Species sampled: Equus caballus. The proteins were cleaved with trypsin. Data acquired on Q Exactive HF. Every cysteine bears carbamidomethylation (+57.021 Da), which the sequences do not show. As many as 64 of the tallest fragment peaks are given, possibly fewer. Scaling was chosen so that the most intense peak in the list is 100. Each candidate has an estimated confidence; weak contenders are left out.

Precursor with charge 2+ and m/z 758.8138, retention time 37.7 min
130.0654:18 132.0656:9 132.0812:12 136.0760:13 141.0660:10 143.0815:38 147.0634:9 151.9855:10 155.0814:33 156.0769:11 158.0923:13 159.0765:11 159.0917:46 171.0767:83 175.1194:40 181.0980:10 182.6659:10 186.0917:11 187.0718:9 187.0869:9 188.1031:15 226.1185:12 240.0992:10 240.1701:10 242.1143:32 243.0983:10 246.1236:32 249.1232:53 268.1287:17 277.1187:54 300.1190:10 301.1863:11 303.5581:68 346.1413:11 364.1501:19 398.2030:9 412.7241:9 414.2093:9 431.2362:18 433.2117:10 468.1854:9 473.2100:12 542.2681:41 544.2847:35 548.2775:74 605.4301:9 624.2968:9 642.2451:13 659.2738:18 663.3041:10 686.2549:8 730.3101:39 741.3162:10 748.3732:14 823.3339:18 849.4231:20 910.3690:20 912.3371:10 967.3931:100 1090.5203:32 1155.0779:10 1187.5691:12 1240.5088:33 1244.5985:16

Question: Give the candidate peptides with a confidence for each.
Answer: FESWGSCDGGTGTR - 99%

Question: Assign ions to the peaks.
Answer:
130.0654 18 ?
132.0656 9 ?
132.0812 12 ?
136.0760 13 ?
141.0660 10 ?
143.0815 38 ?
147.0634 9 ?
151.9855 10 ?
155.0814 33 ?
156.0769 11 ?
158.0923 13 y1-NH3
159.0765 11 ?
159.0917 46 imm(W)
171.0767 83 ?
175.1194 40 y1
181.0980 10 ?
182.6659 10 ?
186.0917 11 ?
187.0718 9 ?
187.0869 9 ?
188.1031 15 ?
226.1185 12 ?
240.0992 10 ?
240.1701 10 ?
242.1143 32 ?
243.0983 10 ?
246.1236 32 ?
249.1232 53 a2
268.1287 17 ?
277.1187 54 b2
300.1190 10 ?
301.1863 11 ?
303.5581 68 ?
346.1413 11 b3-H2O
364.1501 19 b3
398.2030 9 ?
412.7241 9 ?
414.2093 9 ?
431.2362 18 ?
433.2117 10 ?
468.1854 9 ?
473.2100 12 ?
542.2681 41 ?
544.2847 35 ?
548.2775 74 y6
605.4301 9 ?
624.2968 9 ?
642.2451 13 ?
659.2738 18 ?
663.3041 10 y7
686.2549 8 ?
730.3101 39 ?
741.3162 10 ?
748.3732 14 ?
823.3339 18 y8
849.4231 20 ?
910.3690 20 y9
912.3371 10 ?
967.3931 100 y10
1090.5203 32 ?
1155.0779 10 ?
1187.5691 12 ?
1240.5088 33 y12
1244.5985 16 ?

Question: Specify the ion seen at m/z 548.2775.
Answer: The annotation at m/z 548.2775 is y6, which stands for the last 6 residues (GGTGTR), charge 1+.

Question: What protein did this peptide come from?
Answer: Midkine (MDK, A0A3Q2GV19), residues 363 to 376.

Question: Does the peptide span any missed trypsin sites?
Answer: No.